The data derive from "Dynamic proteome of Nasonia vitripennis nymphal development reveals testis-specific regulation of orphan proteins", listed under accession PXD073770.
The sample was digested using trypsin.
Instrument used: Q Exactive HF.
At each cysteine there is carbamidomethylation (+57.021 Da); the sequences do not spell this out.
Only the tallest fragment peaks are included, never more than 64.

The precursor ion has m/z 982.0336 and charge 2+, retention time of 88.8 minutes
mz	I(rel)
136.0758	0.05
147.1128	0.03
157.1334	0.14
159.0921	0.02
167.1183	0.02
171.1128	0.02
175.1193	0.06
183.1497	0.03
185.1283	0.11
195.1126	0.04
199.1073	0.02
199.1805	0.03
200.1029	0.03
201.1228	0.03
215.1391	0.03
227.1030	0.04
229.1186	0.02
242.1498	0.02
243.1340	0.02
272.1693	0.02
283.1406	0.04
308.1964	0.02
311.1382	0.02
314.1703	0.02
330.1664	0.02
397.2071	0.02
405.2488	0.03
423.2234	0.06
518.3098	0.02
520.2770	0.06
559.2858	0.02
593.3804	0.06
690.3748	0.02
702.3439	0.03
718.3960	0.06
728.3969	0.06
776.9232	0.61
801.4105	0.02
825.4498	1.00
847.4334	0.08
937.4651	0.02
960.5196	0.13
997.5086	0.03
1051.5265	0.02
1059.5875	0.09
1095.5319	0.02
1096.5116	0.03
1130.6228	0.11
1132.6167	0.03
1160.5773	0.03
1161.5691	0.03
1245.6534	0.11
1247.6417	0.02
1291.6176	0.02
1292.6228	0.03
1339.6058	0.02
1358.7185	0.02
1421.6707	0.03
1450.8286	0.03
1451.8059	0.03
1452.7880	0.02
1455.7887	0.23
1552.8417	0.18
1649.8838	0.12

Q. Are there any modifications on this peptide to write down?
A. No, nothing to report.

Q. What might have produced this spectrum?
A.
#1 AIEPPPIDAVIEAEVMLR, confident, 99%

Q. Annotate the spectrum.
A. 825.4498 is y15²⁺; 776.9232 is y14²⁺; 1455.7887 is y13; 1552.8417 is y14; 157.1334 is a2; 960.5196 is y8; 1649.8838 is y15; 1130.6228 is y10; 185.1283 is b2; 1059.5875 is y9; 847.4334 is y7; 728.3969 is y13²⁺; 520.2770 is int(PPPID); 175.1193 is y1; 423.2234 is int(PPID); 718.3960 is y6; 195.1126 is int(PP); 227.1030 is int(EP); 201.1228 is int(ID-CO); 215.1391 is int(IE-CO); 405.2488 is int(PPPI); 167.1183 is b2-H2O; 397.2071 is int(PIDA); 518.3098 is y4; 308.1964 is int(PPI); 314.1703 is b3; 171.1128 is int(AV); 243.1340 is int(IE); 229.1186 is int(ID); 199.1073 is int(EP-CO)

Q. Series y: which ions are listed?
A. y1, y4, y6, y7, y8, y9, y10, y13, y14 and y15.

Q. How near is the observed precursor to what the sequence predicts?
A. Against the calculated m/z of 982.0321, the error is +1.6 ppm.

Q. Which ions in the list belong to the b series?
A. b2 and b3.

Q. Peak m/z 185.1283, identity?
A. The signal at m/z 185.1283 is annotated b2: the first 2 residues (AI), charge 1+.